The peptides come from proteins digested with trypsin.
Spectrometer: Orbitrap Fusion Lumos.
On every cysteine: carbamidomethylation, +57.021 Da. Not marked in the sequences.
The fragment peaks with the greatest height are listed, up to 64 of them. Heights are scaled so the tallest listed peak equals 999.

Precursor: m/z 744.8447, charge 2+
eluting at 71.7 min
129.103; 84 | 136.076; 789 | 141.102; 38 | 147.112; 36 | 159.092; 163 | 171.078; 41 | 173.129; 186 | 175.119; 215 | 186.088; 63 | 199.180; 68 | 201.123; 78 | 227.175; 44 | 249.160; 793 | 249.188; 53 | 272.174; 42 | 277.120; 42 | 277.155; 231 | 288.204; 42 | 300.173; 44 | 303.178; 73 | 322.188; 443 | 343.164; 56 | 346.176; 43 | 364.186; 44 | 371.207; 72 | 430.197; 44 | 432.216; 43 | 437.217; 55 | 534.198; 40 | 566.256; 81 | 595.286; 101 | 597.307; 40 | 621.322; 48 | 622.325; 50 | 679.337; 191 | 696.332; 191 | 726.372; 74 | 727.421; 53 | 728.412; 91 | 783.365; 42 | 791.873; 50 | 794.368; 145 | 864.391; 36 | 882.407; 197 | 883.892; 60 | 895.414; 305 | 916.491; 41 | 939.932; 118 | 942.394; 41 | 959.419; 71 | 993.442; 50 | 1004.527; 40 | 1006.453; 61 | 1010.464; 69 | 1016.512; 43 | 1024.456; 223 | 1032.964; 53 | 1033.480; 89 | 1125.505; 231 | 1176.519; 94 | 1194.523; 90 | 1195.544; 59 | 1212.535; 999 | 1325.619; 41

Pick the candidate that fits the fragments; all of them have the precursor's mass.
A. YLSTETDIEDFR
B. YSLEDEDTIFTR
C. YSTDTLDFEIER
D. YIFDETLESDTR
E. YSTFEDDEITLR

It is A, YLSTETDIEDFR.

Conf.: 99%
Fragment assignments:
136.076  immonium Y
173.129  internal LS-CO
175.119  y1
201.123  internal LS
249.160  a2
277.155  b2
322.188  y2
346.176  b3-H2O
364.186  b3
437.217  y3
566.256  y4
679.337  y5
794.368  y6
895.414  y7
1006.453  y8-H2O
1024.456  y8
1125.505  y9
1194.523  y10-H2O
1212.535  y10
1325.619  y11